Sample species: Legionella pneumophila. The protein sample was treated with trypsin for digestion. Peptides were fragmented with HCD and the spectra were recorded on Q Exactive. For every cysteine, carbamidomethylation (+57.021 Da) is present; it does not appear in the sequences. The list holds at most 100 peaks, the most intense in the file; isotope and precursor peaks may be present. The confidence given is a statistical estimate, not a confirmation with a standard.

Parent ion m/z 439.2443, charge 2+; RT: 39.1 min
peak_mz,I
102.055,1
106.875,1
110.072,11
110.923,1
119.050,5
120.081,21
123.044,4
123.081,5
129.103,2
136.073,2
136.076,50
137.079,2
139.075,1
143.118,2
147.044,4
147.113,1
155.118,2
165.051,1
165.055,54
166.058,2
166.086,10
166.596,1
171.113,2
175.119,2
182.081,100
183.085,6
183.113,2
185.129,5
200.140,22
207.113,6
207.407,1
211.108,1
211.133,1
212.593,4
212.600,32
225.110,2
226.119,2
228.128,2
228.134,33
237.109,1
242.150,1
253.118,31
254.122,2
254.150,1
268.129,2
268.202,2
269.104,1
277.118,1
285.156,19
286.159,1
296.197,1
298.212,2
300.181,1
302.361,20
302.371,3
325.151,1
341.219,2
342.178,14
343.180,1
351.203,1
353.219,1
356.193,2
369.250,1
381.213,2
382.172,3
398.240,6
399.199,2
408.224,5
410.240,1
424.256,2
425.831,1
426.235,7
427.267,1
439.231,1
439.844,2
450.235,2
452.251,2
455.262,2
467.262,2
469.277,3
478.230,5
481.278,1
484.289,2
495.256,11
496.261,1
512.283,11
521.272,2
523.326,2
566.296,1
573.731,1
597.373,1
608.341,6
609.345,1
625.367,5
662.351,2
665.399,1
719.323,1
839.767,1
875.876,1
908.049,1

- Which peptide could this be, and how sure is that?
  NINIGIAY [0.99]

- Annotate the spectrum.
    182.081 y1 +Y
  253.118 y2 +A
  228.134 b2 +NI
  342.178 b3 +N
  455.262 b4 +I
  512.283 b5 +G
  625.367 b6 +I
  211.108 b2-NH3
  325.151 b3-NH3
  495.256 b5-NH3
  608.341 b6-NH3
  200.140 a2
  427.267 a4
  484.289 a5
  597.373 a6
  143.118 internal IG-CO
  171.113 internal IG
  185.129 internal IA
  242.150 internal GIA
  285.156 internal NIG
  341.219 internal INI
  398.240 internal INIG
  136.076 Imm-Y
  137.079 Imm-Y M+1
  183.085 y1 M+1
  254.122 y2 M+1
  286.159 internal NIG M+1
  343.180 b3 M+1
  496.261 b5-NH3 M+1
  609.345 b6-NH3 M+1